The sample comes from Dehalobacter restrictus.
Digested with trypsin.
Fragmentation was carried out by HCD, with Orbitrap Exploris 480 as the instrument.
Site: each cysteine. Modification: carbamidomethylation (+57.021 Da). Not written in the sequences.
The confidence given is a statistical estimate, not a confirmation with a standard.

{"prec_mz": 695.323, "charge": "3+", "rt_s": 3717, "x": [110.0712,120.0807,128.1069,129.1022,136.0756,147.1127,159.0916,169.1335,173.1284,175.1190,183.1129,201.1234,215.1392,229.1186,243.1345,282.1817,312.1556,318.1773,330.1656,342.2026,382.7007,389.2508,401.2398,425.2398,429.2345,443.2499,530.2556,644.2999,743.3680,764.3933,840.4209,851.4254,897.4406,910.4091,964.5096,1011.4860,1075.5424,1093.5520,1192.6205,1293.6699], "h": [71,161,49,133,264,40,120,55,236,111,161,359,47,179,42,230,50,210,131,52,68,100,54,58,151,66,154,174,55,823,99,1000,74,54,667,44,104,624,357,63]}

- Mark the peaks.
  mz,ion
175.1190,y1 +R
530.2556,y4 +PEE
644.2999,y5 +N
743.3680,y6 +V
840.4209,y7 +P
897.4406,y8 +G
1011.4860,y9 +N
910.4091,b7
120.0807,immonium F
136.0756,immonium Y
159.0916,immonium W

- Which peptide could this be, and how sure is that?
  KFDEWFGYNGPVNPEER
Certainty: firm, 99%

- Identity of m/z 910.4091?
  The annotation at m/z 910.4091 is b7, which stands for the first 7 residues (KFDEWFG), charge 1+.

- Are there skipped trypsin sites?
  Cleavage did not occur after K1; the total is 1.

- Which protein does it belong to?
  Reductive dehalogenase (GQ588_12210, A0A857DLM6), residues 513 to 529; it is shared, with other genes numbering 1.

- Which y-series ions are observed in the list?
  y1, y4, y5, y6, y7, y8 and y9.